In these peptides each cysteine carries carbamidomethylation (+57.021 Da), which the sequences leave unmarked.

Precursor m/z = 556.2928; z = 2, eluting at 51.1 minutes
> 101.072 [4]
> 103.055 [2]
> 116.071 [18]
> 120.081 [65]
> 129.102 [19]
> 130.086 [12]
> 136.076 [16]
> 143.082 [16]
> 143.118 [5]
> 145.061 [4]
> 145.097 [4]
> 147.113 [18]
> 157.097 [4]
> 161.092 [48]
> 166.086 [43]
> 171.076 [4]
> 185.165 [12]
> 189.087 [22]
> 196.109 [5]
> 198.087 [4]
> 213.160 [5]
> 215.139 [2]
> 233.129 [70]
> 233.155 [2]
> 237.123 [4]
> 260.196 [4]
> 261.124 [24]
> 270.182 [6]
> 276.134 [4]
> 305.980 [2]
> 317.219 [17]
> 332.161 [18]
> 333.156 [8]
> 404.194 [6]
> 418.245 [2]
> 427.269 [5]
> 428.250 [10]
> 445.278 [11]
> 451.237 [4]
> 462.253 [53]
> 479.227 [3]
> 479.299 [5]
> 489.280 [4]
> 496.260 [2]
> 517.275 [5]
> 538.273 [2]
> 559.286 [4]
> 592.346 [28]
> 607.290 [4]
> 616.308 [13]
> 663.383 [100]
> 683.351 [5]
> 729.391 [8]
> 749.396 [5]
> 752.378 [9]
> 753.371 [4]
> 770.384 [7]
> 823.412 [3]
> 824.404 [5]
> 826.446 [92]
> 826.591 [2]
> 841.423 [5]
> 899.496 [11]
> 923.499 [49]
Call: TSPYAFQGLK
Chance of being right: 99%
Chemical formula: C52H78N12O15; Cleavages seen: 8 of 9; Taxon: Clostridioides difficile; Observed mass: 1110.571 Da; Stretches of unproven order: T1-S2
Labelled peaks:
- immonium Q, 101.07
- immonium F, 120.08
- y1-H2O, 129.10
- y1-NH3, 130.09
- immonium Y, 136.08
- y1, 147.11
- a2, 161.09
- b2-H2O, 171.08
- b2, 189.09
- int PY-CO, 233.13
- y2, 260.20
- int PY, 261.12
- int FQ, 276.13
- y3, 317.22
- int PYA, 332.16
- int FQG, 333.16
- int AFQG, 404.19
- y4-H2O, 427.27
- y4-NH3, 428.25
- y4, 445.28
- y8^2+, 462.25
- int PYAF, 479.23
- y5, 592.35
- int PYAFQ, 607.29
- y6, 663.38
- y7, 826.45
- y8, 923.50

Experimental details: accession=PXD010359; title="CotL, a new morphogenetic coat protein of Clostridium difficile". Derived from Clostridioides difficile 630. Recorded for this sample: strain: 630; material: spores; extract: total spore proteins, urea 8 M. Proteolysis: trypsin. The instrument in this experiment was Q Exactive HF; ions were fragmented by HCD.